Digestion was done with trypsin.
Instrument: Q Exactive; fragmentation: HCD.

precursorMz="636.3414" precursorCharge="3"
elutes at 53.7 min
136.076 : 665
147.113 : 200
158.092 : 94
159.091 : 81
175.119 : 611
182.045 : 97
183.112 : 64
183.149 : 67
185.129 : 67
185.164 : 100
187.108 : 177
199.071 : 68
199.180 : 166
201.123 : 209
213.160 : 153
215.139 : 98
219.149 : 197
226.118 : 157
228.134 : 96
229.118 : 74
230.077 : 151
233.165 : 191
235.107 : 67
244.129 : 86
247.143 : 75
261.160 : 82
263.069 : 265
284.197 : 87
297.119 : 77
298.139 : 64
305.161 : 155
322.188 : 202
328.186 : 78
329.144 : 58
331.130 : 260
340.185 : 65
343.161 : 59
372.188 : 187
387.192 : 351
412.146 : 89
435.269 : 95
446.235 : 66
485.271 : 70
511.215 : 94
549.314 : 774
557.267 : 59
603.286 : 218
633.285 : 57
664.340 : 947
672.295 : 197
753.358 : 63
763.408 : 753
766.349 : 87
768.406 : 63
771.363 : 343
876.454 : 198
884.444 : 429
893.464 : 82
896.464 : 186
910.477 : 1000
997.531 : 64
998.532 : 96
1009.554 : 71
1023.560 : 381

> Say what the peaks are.
175.119  y1 +R
322.188  y2 +F
435.269  y3 +I
549.314  y4 +N
664.340  y5 +D
763.408  y6 +V
910.477  y7 +F
1023.560  y8 +L
244.129  b2 +DK
372.188  b3 +Q
557.267  b5 +GQ
672.295  b6 +D
771.363  b7 +V
884.444  b8 +L
997.531  b9 +L
158.092  y1-NH3
305.161  y2-NH3
226.118  b2-H2O
753.358  b7-H2O
185.164  int. VL-CO
213.160  int. VL
219.149  int. FV-CO
228.134  int. NI
230.077  int. DN
233.165  int. LF-CO
247.143  int. FV
261.160  int. LF
328.186  int. DVL
329.144  int. VDN
343.161  int. QDV

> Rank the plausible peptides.
1. DKQGQDVLLFVDNIFR (99%)

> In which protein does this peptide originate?
ATP synthase subunit beta (atpD, A0A8D4UVD5, Dialister hominis), residues 245 to 260.

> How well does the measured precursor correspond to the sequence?
The expected m/z is 636.3389, making the error +3.9 ppm.

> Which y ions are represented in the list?
y1, y2, y3, y4, y5, y6, y7 and y8.

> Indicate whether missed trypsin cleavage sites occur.
1 missed: after K2.